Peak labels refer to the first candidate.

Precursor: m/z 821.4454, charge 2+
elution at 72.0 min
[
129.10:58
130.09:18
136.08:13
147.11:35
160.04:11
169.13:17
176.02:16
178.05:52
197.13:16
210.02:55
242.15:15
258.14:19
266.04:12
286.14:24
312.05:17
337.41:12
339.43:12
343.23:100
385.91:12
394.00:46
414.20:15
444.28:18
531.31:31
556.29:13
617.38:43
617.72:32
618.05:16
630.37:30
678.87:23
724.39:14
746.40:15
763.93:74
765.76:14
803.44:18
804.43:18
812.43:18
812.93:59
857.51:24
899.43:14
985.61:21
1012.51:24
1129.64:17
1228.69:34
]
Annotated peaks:
147.11,y1
343.23,y3
444.28,y4
531.31,y5
630.37,y6
857.51,y8
985.61,y9
1228.69,y11
678.87,y12++
763.93,y14++
286.14,b3
414.20,b4
899.43,b8
1012.51,b9
556.29,b10++
129.10,y1-H2O
130.09,y1-NH3
258.14,a3
812.43,precursor-H2O++
812.93,precursor-NH3++
169.13,int PV-CO
197.13,int PV
242.15,int LQ
Proposed sequence: DGLQNEKNIVSTPVK, probability 0.99
Modified residues: none
Precursor error: +1.8 ppm
Explained intensity: 61%
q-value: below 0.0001
Taxon: Homo sapiens

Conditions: The study covers Homo sapiens and Mus musculus. Proteins were cut into peptides with trypsin. Instrument: Q Exactive.